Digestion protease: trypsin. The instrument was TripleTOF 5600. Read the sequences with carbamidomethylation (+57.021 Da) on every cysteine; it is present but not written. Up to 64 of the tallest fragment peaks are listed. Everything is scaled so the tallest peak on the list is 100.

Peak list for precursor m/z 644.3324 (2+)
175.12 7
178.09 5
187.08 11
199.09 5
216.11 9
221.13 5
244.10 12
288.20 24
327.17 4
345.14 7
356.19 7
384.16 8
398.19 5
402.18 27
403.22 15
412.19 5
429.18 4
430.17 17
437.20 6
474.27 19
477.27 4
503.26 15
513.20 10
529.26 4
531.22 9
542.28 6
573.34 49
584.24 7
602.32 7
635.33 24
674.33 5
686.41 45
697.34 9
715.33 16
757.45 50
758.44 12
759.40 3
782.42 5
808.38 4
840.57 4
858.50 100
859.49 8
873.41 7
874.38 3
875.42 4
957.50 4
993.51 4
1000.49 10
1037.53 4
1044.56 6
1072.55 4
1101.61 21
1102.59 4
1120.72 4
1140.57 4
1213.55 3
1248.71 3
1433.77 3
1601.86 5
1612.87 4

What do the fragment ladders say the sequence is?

Precursor: m/z 644.3324; charge: 2+; neutral mass: 1286.650 Da.

y series read C-terminus first; origin at water plus a proton (19.018):
y1 175.12: +156.10 = R
y2 288.20: +113.08 = L/I
y3 403.22: +115.02 = D
y4 474.27: +71.05 = A
y5 573.34: +99.07 = V
y6 686.41: +113.07 = L/I
y7 757.45: +71.04 = A
y8 858.50: +101.05 = T
y10 1101.61: +243.11 = a gap that may be D + K, or G + W (this step gives no order)
MH+ - last y ion: 186.05 = a gap that may be A + D, or E + G (this step gives no order)

b series | from N-terminus | start H+ (1.007):
b? 187.08: +186.07 = a gap that may be W, or A + D, or E + G (this step gives no order)
b? 244.10: +57.02 = G
b? 430.17: +186.07 = W
b? 531.22: +101.05 = T
b? 715.33: +184.11 = a gap that may be A + L/I (this step gives no order)

Putting the steps together: <186.07>GWTALVADLR. This is not a full sequence. Read L as L or I.

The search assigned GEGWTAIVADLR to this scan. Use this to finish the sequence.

186.07 = GE (calculated 186.064)
Total: 1286.662 Da calculated, 1286.650 Da from the precursor.

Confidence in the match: 99%
Ion assignments:
858.50 y8
757.45 y7
573.34 y5
686.41 y6
402.18 a4
288.20 y2
635.33 prec-H2O++
1101.61 y10
474.27 y4
430.17 b4
715.33 b7
403.22 y3
244.10 b3
187.08 b2
513.20 b5-H2O
1000.49 b10
531.22 b5
697.34 b7-H2O
859.49 y8 isotope
175.12 y1
584.24 b6-H2O
1044.56 y9